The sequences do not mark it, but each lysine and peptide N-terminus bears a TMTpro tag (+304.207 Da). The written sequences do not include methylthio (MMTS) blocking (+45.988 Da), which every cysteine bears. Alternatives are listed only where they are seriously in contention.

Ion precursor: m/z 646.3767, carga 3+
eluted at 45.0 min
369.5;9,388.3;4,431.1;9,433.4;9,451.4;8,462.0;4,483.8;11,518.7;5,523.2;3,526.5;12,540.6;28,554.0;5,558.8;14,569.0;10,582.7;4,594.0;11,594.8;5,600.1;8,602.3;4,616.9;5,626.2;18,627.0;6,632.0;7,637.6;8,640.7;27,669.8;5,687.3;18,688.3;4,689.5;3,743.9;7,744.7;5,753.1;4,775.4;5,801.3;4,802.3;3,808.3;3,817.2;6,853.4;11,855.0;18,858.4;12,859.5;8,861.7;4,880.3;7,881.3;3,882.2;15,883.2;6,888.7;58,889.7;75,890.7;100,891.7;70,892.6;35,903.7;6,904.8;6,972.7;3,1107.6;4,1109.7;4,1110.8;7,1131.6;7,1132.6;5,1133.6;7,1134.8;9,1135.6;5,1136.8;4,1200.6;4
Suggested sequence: KQTIGNSCK, 0.99
PTMs: only the fixed ones
Chemical formula: C64[13C]21H148N16[15N]6O23S2
Monoisotopic mass: 1936.1056 Da
Intensity explained: 22%
Source protein: Eukaryotic translation initiation factor 5 (EIF5, P55010)
Taxon: Homo sapiens
Precursor neutral mass: 1936.108 Da
Order not shown by the fragments: Q2-T3, S7-C8
Matched peaks:
  369.5 b(1)++
  433.4 b(2)++ or y(1)-H2O
  451.4 y(1)
  483.8 b(3)++
  540.6 b(4)++
  569.0 b(5)++
  626.2 b(6)++
  640.7 parent-H2O+++
  687.3 y(3)
  688.3 y(3) iso1
  743.9 b(8)++
  801.3 y(4)
  858.4 y(5)
  859.5 y(5) iso1
  1200.6 y(8)

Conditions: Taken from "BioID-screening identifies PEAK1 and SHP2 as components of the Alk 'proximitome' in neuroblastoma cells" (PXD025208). Organism(s): Homo sapiens. Experimental condition: strain: neuroblastoma cell line expressing inducible ALK-BirA*; material: cells; extract: streptavidin pull-down of biotinylated proteins. The sample was digested using trypsin. The fragmentation method was CID, and the measurements were made on Orbitrap Fusion Lumos. Fragments were measured at unit resolution, so match them within 0.5 m/z.